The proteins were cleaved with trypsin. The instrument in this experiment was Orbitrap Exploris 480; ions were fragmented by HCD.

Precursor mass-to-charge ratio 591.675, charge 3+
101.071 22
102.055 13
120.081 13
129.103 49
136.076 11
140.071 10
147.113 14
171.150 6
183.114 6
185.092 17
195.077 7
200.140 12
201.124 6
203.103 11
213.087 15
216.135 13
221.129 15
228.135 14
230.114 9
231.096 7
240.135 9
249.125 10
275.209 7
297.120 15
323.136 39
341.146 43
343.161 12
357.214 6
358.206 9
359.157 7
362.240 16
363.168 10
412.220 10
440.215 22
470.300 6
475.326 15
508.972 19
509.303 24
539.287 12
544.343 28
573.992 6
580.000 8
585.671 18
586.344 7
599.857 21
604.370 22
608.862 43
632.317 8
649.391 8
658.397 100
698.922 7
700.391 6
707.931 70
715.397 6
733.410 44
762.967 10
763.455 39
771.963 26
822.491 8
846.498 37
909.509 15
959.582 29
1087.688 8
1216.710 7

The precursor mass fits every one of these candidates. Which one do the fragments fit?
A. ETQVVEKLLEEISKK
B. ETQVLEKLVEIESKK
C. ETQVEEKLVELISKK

A, namely ETQVVEKLLEEISKK. Matched b and y ions: 17 for A, 11 for B and 10 for C.

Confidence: near certain
What each peak is: 101.071 -> Imm-Q, 102.055 -> a1, 129.103 -> y1-18, 147.113 -> y1, 183.114 -> internal IS-18, 200.140 -> internal QV-28, 201.124 -> internal IS, 203.103 -> a2, 213.087 -> b2-18, 216.135 -> internal SK, 228.135 -> internal QV, 230.114 -> internal TQ, 231.096 -> b2, 275.209 -> y2, 341.146 -> b3-18, 357.214 -> internal VEK, 358.206 -> y6-18^2, 359.157 -> b3, 362.240 -> y3, 440.215 -> b4-18, 470.300 -> internal VEKL, 475.326 -> y4, 539.287 -> b5-18, 544.343 -> y9^2, 585.671 -> precursor-18^3, 599.857 -> y10-18^2, 604.370 -> y5, 608.862 -> y10^2, 649.391 -> y11-18^2, 658.397 -> y11^2, 698.922 -> y12-18^2, 707.931 -> y12^2, 715.397 -> y6-18, 733.410 -> y6, 763.455 -> y13-17^2, 771.963 -> y13^2, 822.491 -> y14^2, 846.498 -> y7, 909.509 -> b8-18, 959.582 -> y8, 1216.710 -> y10